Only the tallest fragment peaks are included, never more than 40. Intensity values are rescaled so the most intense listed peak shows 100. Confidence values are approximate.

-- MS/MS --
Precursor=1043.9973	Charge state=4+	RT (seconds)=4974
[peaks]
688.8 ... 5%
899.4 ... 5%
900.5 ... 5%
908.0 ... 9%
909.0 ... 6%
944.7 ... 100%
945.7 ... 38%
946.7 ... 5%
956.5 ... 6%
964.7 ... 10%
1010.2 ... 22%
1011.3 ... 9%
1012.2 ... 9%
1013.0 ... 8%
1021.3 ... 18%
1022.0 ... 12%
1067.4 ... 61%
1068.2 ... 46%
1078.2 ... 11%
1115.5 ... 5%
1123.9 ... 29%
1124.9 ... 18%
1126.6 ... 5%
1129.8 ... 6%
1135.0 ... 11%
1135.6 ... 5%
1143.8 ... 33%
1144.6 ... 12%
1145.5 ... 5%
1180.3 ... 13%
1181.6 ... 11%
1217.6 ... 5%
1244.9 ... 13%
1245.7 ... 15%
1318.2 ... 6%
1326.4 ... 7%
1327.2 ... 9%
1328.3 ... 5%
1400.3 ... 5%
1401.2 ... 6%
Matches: unidentified

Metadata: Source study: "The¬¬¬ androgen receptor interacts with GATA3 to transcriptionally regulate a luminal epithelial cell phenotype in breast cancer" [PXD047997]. The sample was obtained from Homo sapiens. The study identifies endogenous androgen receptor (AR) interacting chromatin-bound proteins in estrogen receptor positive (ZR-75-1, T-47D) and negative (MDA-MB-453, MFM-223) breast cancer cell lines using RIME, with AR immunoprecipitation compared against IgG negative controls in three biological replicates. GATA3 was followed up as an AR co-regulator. Conditions of this sample: material: breast cancer cell line chromatin; extract: chromatin immunoprecipitation (RIME). Cleaved with trypsin. The measurements used LTQ Orbitrap Velos as the mass spectrometer and CID for fragmentation. Fragments were measured at unit resolution, so match them within 0.5 m/z.